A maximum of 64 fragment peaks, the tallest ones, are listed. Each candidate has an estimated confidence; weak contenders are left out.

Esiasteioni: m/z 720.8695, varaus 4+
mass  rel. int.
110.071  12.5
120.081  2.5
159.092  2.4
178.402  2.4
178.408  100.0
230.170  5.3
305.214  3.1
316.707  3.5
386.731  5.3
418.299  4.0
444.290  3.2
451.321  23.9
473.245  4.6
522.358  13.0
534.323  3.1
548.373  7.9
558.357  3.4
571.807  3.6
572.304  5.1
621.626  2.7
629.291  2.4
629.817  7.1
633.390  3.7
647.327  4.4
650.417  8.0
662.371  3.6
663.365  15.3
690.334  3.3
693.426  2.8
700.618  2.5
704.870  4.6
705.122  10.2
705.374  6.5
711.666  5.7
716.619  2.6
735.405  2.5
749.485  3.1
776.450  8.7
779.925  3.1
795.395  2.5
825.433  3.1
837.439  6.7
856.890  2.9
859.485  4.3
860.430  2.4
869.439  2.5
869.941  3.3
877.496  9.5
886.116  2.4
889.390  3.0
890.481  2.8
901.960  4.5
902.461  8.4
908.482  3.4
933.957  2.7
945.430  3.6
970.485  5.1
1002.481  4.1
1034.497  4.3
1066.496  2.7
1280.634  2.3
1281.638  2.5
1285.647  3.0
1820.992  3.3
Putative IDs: {"[TMTpro]-GATELTHEDYM[Oxidation]EGILEVQAK[TMTpro], carrying a sodium ion in place of a proton (+21.982 Da) at an undetermined site": 0.90}
Species: Homo sapiens
Fragment ions: 110.071 is H immonium; 305.214 is tag ion; 451.321 is y1; 522.358 is y2; 534.323 is b3; 572.304 is b8++; 629.817 is b9++; 633.390 is y3-NH3; 650.417 is y3; 663.365 is b4; 704.870 is precursor-CH4SO++++; 705.122 is precursor-CH4SO++++ isotope; 705.374 is precursor-CH4SO++++ 2nd isotope; 716.619 is precursor-NH3++++; 749.485 is y4; 776.450 is b5; 837.439 is y12-CH4SO++; 859.485 is b6-H2O; 860.430 is y12-H2O++; 869.439 is y12++; 869.941 is y12++ isotope; 877.496 is b6; 901.960 is y13-CH4SO++; 902.461 is y13-CH4SO++ isotope; 933.957 is y13++; 945.430 is b14++; 970.485 is y14-CH4SO++; 1002.481 is y14++; 1066.496 is b16++

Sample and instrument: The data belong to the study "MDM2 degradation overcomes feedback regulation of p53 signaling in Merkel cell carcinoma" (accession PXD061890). The biological material was derived from Homo sapiens. The digestion used trypsin. Spectra were acquired by HCD fragmentation; the instrument was Orbitrap Fusion Lumos.